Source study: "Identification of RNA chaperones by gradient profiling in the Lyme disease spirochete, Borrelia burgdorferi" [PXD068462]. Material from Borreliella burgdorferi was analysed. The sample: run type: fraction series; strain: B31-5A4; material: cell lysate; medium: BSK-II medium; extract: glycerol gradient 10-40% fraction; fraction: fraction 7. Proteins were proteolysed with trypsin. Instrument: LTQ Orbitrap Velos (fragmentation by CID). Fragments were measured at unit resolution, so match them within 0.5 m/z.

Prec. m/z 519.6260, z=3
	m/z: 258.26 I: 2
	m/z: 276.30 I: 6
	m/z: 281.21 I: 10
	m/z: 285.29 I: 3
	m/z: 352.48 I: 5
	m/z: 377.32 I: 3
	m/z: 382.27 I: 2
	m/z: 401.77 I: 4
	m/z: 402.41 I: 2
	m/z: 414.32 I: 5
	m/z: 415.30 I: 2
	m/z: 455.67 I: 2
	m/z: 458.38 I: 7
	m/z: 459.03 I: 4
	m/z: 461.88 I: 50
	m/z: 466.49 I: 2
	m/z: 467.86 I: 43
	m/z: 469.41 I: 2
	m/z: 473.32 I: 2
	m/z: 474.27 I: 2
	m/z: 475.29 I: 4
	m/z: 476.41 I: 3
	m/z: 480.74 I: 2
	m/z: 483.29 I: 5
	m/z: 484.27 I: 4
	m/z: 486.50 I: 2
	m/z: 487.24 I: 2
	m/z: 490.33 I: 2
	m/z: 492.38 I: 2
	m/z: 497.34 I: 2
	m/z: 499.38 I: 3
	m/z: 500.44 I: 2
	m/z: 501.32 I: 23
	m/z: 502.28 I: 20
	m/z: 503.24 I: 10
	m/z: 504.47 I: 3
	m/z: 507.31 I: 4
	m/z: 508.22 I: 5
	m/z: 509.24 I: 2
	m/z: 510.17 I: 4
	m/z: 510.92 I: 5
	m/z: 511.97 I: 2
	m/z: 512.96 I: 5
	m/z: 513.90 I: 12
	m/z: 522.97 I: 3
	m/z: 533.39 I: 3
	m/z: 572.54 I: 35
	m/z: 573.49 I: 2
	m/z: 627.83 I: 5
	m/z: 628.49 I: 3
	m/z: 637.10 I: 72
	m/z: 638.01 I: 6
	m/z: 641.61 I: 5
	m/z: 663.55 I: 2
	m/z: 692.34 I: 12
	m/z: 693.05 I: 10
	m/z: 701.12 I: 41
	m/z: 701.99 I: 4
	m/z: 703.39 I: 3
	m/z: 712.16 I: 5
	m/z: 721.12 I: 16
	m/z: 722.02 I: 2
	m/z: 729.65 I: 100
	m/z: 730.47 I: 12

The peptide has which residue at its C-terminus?
Arginine [R].

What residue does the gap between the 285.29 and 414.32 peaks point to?
Peak-to-peak difference 129.03; matches glutamate (E), residue mass 129.04.

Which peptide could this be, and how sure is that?
VGQEVEIVGIKETR 0.99

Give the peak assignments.
276.30  y2
285.29  b3
414.32  b4
467.86  y12 3+
533.39  y4
572.54  y10 2+
637.10  y11 2+
692.34  b13 2+ or y12-H2O 2+
701.12  y12 2+
729.65  y13 2+

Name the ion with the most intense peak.
That's y13 2+ at m/z 729.65, in other words the last 13 residues (GQEVEIVGIKETR), charge 2+.